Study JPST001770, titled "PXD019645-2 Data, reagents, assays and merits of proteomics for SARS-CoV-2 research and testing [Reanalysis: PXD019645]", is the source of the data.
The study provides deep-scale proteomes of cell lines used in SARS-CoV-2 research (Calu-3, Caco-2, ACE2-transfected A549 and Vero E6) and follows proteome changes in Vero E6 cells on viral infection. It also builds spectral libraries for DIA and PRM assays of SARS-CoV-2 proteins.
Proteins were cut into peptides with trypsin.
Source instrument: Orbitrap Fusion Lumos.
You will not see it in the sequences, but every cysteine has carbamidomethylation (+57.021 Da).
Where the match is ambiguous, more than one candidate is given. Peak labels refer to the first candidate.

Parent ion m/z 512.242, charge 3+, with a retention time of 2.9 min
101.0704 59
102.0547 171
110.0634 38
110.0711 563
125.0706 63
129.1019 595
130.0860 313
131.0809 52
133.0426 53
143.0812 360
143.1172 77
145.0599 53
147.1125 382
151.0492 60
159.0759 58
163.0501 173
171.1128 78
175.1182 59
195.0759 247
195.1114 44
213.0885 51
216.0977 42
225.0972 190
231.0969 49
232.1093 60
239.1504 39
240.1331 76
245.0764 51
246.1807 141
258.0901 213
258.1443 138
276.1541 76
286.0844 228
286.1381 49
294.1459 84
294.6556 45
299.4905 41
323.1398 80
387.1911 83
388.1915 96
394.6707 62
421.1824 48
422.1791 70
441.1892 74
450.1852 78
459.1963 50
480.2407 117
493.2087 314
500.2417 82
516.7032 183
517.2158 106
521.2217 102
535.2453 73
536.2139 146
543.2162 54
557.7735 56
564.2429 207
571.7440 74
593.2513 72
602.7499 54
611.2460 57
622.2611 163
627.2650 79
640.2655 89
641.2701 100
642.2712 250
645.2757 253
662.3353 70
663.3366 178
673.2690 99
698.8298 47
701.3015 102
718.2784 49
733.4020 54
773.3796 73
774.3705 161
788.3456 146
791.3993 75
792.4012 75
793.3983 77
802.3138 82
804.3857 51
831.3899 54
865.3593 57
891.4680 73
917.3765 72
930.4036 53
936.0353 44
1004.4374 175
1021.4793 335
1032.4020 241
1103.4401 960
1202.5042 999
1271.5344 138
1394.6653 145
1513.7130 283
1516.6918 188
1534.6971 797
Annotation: 129.1019 is y1-H2O | 110.0711 is immonium H | 147.1125 is y1 | 130.0860 is y1-NH3 | 645.2757 is b11++ | 102.0547 is immonium E | 536.2139 is b5 | 246.1807 is y2 | 1271.5344 is b11-H2O | 521.2217 is b9-H2O++ | 673.2690 is b6 | 802.3138 is b7 | 571.7440 is b10-H2O++ | 101.0704 is immonium Q | 557.7735 is y9++ | 733.4020 is y6 | 930.4036 is b8 | 421.1824 is b4
Possible identities: {"(-17.03)-QATHDHEKETEVK": 0.98}
Modifications: cyclisation to pyroglutamate on the N-terminus; Elemental formula: C64H99N19O25; Calculated monoisotopic mass: 1533.7059 Da; Matched intensity: 23%; Cleavages seen: 7 of 12; Measured neutral mass: 1533.704 Da